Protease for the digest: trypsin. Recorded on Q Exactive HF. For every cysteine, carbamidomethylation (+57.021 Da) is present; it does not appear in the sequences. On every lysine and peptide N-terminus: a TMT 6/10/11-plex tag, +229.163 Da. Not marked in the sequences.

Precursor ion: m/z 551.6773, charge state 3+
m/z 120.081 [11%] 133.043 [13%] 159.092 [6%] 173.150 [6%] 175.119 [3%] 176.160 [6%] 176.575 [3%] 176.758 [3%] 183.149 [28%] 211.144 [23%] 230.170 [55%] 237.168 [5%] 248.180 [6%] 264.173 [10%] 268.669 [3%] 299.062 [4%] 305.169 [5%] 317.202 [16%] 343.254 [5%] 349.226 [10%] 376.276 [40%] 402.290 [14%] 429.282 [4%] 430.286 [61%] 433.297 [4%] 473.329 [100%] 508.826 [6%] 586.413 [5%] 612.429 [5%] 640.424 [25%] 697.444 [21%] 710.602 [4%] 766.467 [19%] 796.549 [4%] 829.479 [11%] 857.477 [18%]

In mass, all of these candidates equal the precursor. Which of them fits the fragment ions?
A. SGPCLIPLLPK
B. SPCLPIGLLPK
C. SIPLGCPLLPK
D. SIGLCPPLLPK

C. Matched b and y ions per candidate: 7 for A, 5 for B, 10 for C and 8 for D.

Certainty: 0.99
Ion assignments: Imm-C(cam) 133.043; IP-CO internal 183.149; IP internal 211.144; tag ion 230.170; y2^2 237.168; b1 317.202; y1 376.276; a2 402.290; b2 430.286; y2 473.329; y3 586.413; a4 612.429; b4 640.424; b5 697.444; y5 796.549; a6 829.479; b6 857.477